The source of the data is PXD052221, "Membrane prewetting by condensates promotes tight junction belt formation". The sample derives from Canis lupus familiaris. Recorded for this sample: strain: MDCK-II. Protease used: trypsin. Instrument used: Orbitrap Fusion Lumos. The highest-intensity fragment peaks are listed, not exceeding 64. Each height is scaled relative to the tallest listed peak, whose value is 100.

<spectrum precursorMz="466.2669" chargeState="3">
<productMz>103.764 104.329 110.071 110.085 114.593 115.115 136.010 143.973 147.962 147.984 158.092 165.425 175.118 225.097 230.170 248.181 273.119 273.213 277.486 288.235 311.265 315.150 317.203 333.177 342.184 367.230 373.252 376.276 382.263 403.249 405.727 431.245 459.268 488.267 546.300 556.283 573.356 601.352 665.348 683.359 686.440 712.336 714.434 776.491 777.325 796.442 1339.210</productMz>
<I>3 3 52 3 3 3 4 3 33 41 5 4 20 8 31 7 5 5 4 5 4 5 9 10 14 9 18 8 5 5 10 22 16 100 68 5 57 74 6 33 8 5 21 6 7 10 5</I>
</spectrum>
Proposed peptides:
- (+229.16)-SNGIIHSANVR (0.99)
Modifications: a TMT 6/10/11-plex tag on the N-terminus; Molecular formula: C56[13C]4H102N19[15N]O18; Monoisotopic mass: 1395.7786 Da; Explained intensity: 73%; Backbone bonds with an ion: 8 of 10; Protein: Kinesin-like protein (KIF2C, A0A8C0NI34); Order not fixed by the main ion series: A8-V10
Explained peaks:
110.071	H immonium
158.092	y1-NH3
175.118	y1
225.097	int HS
230.170	intact tag
273.119	int SAN
317.203	b1
333.177	y6-H2O(2+)
342.184	y6(2+)
403.249	a2
431.245	b2
459.268	y4
488.267	b3
546.300	y5
573.356	a4
601.352	b4
665.348	y6-H2O
683.359	y6
686.440	a5
714.434	b5
796.442	y7